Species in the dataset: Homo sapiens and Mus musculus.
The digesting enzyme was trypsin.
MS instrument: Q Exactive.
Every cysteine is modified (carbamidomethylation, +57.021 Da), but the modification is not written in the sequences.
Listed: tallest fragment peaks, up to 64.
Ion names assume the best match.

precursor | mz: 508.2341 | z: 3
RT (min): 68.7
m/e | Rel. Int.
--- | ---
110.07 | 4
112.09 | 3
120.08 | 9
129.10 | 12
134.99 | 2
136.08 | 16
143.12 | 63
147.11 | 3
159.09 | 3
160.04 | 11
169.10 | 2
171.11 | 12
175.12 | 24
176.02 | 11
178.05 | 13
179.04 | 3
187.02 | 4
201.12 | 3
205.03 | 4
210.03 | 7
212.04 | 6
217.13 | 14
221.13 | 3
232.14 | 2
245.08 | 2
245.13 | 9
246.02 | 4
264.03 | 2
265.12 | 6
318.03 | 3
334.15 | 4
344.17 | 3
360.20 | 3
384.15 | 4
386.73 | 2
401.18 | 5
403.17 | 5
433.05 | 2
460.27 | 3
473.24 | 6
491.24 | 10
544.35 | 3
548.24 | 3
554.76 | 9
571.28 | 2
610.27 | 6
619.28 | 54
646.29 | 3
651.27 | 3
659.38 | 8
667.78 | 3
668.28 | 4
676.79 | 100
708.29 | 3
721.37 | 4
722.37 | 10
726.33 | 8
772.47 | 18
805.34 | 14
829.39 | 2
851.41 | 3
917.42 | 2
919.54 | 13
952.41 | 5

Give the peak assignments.
175.12 -> y1 +R, 232.14 -> y2 +G, 360.20 -> y3 +Q, 491.24 -> y4 +M, 651.27 -> y5 +C, 708.29 -> y6 +G, 805.34 -> y7 +P, 403.17 -> y7^2, 952.41 -> y8 +F, 554.76 -> y9^2 +R, 619.28 -> y10^2 +E, 676.79 -> y11^2 +D, 726.33 -> y12^2 +V, 171.11 -> b2 +AV, 571.28 -> b5 +DER, 646.29 -> b11^2, 610.27 -> y10-18^2, 667.78 -> y11-18^2, 668.28 -> y11-17^2, 143.12 -> a2, 245.08 -> int DE, 401.18 -> int DER, 548.24 -> int DERF, 112.09 -> immonium R-17, 120.08 -> immonium F

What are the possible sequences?
AVDERFPGCMQGR (99%)
Another precursor seems to contribute: PFLDIQKR (2+), giving 245.13 -> b2, 473.24 -> b4, 544.35 -> y4, 659.38 -> y5, 772.47 -> y6